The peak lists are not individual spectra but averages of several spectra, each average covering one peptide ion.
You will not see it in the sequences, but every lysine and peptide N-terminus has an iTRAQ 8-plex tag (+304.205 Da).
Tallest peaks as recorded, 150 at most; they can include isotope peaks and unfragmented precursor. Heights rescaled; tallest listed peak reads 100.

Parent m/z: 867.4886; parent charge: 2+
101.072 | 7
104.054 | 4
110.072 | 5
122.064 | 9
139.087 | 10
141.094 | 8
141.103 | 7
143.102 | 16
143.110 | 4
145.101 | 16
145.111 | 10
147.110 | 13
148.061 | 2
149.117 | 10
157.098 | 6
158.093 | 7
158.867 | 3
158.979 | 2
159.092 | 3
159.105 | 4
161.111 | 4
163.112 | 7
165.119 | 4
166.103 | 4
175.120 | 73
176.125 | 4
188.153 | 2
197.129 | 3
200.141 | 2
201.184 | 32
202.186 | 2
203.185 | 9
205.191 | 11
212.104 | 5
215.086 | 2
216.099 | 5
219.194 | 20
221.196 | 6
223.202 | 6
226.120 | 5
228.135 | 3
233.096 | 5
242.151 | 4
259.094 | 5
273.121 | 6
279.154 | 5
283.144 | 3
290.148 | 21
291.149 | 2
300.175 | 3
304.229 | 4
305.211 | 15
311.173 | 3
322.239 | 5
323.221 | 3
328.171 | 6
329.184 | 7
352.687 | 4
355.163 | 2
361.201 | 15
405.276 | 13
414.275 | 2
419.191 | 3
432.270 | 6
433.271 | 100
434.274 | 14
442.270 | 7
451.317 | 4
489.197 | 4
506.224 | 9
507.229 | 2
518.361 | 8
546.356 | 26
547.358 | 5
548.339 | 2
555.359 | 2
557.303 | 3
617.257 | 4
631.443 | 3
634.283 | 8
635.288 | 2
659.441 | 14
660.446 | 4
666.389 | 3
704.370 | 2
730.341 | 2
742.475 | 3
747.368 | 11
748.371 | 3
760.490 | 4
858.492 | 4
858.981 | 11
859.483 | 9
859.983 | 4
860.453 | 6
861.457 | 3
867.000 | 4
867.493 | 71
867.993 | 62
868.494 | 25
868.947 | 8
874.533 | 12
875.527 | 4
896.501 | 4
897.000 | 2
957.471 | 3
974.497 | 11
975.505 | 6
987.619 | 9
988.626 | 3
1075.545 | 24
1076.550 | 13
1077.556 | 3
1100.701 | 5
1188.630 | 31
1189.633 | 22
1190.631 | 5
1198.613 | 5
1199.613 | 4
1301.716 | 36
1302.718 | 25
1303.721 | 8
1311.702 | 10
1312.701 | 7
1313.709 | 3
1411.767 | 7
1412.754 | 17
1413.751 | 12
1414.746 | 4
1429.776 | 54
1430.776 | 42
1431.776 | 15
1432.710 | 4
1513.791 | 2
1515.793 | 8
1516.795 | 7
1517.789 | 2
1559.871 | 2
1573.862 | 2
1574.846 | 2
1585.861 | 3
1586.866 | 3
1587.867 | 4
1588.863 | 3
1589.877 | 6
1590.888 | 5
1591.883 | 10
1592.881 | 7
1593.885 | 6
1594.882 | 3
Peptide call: QILTNIIQSEDR
Match probability: 99%
Lower-ranked matches: none found
PTMs: only the fixed ones
Monoisotopic mass: 1732.9626 Da
Matched intensity: 57%
Backbone bonds with an ion: 11 of 11
Species: Escherichia coli
Residues whose order the peaks leave open: none
Peaks accounted for:
y1: 175.12
y2: 290.15
y3: 419.19
y4: 506.22
y5: 634.28
y6: 747.37
y7: 860.45
y8: 974.50
y9: 1075.55
y10: 1188.63
y11: 1301.72
b1: 433.27
b2: 546.36
b3: 659.44
b4: 760.49
b5: 874.53
b6: 987.62
b7: 1100.70
b11: 1559.87
y1-NH3: 158.09
y2-NH3: 273.12
y4-NH3: 489.20
y5-NH3: 617.26
y6-NH3: 730.34
y8-NH3: 957.47
b4-H2O: 742.48
a1: 405.28
a2: 518.36
a3: 631.44
precursor-H2O²⁺: 858.49
precursor-NH3²⁺: 858.98
precursor²⁺: 867.49
internal-NI-CO: 200.14
internal-TN: 216.10
internal-NI: 228.14
internal-IQ: 242.15
internal-LTN-H2O: 311.17
internal-LTN: 329.18
internal-ILTN: 442.27
immonium Q: 101.07
cleaved tag: 305.21
y1 M+1: 176.13
y2 M+1: 291.15
b1 M+1: 434.27
y4 M+1: 507.23
b2 M+1: 547.36
y5 M+1: 635.29
b3 M+1: 660.45
y6 M+1: 748.37
precursor-NH3²⁺ M+1: 859.48
precursor-NH3²⁺ M+2: 859.98
y7 M+1: 861.46
precursor²⁺ M+1: 867.99
precursor²⁺ M+2: 868.49
b5 M+1: 875.53
y8 M+1: 975.51
b6 M+1: 988.63
y9 M+1: 1076.55
y9 M+2: 1077.56
y10 M+1: 1189.63
y10 M+2: 1190.63
y11 M+1: 1302.72
y11 M+2: 1303.72

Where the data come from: The sample analysed here came from Escherichia coli. Precursors were fragmented using HCD.